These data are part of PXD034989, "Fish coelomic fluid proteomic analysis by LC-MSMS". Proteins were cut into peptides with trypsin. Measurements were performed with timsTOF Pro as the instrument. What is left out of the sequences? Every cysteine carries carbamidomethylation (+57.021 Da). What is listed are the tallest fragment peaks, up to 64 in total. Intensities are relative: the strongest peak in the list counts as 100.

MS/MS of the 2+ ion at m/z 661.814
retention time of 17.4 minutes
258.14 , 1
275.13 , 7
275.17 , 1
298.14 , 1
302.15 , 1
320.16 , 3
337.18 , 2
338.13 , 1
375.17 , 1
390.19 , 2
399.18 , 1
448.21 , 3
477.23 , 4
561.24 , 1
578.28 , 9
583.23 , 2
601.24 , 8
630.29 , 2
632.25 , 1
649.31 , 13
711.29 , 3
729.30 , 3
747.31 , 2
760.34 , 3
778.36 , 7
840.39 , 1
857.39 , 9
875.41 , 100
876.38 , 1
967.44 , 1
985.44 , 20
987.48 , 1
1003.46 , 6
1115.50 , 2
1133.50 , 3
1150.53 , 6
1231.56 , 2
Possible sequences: {"TAFQPEATSDQK": "high, 99%"}
Modified residues: none
Calculated monoisotopic mass: 1321.6150 Da
Backbone bonds with an ion: 9 of 11
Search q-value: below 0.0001
Neutral mass: 1321.613 Da
Explained peaks: 275.17 is y2, 390.19 is y3, 477.23 is y4, 578.28 is y5, 649.31 is y6, 778.36 is y7, 875.41 is y8, 1003.46 is y9, 1150.53 is y10, 320.16 is b3, 448.21 is b4, 258.14 is y2-NH3, 760.34 is y7-H2O, 857.39 is y8-H2O, 1133.50 is y10-NH3, 302.15 is b3-H2O, 601.24 is int PEATSD